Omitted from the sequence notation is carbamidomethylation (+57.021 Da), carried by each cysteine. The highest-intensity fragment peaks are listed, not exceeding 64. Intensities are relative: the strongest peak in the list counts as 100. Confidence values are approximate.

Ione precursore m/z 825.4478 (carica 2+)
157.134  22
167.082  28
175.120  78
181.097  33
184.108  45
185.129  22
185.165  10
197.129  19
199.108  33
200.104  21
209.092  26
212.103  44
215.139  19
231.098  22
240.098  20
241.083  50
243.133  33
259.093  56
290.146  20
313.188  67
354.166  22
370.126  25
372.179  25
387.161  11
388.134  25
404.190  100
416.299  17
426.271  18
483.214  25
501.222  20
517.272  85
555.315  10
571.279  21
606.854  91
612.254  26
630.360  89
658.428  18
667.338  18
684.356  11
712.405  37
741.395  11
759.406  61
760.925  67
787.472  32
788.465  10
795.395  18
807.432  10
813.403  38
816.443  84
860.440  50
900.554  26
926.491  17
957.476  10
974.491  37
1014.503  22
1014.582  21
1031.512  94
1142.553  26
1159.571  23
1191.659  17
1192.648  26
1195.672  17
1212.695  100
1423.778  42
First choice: EPPNPTNIEEILKR
Conf.: firm, 99%
Mass error: +1.6 ppm; Matched intensity: 33%; Source protein: Tropomodulin-4 (TMOD4, Q9NZQ9); Protein positions: 176-189; Measured neutral mass: 1648.881 Da; Residues whose order the peaks leave open: P3-N4, P5-T6, E10-I11, L12-K13
Ion assignments: 175.120 y1, 199.108 a2, 209.092 b2-H2O, 354.166 int IEE-H2O, 372.179 int IEE, 416.299 y3, 606.854 y10++, 658.428 y5, 712.405 y12++, 760.925 y13++, 787.472 y6, 816.443 precursor-H2O++, 900.554 y7, 1014.582 y8, 1195.672 y10-NH3, 1212.695 y10, 1423.778 y12

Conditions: Material from Homo sapiens was analysed. Fragmentation technique: HCD.